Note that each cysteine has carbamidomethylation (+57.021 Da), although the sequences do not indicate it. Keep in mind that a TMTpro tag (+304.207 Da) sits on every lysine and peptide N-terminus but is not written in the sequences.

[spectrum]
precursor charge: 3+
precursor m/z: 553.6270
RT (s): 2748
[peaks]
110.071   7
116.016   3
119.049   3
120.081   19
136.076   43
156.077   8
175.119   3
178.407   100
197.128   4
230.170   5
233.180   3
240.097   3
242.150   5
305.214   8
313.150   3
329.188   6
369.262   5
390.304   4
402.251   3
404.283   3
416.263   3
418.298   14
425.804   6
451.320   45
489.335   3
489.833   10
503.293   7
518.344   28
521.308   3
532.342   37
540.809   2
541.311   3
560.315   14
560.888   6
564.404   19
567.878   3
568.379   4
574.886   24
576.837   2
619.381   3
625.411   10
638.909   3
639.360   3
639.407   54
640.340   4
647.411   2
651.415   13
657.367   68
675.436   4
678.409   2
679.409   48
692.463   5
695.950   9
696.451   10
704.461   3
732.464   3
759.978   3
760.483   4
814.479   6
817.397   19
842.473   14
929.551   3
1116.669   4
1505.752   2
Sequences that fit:
  INFYCPGSALGR [0.99]
Molecular formula: C68[13C]7H116N18[15N]2O20S | Mass error: +1.2 ppm | Share of listed intensity explained: 44% | Cleavages seen: 9 of 11 | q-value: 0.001 | Order not shown by the fragments: A9-G11
Peak labels:
y1: 175.119
y4: 416.263
y5: 503.293
y6: 560.315
y7: 657.367
y7 2+: 329.188
y8: 817.397
b1: 418.298
b2: 532.342
b3: 679.409
b4: 842.473
y7-H2O: 639.360
y7-NH3: 640.340
a1: 390.304
a3: 651.415
a4: 814.479
int ALG: 242.150
int PGSA: 313.150
Imm-F: 120.081
Imm-Y: 136.076
whole tag: 305.214

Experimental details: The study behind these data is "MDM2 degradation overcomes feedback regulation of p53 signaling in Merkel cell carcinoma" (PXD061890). Species: Homo sapiens. The proteins had been digested by trypsin. Fragmentation: HCD; instrument: Orbitrap Fusion Lumos.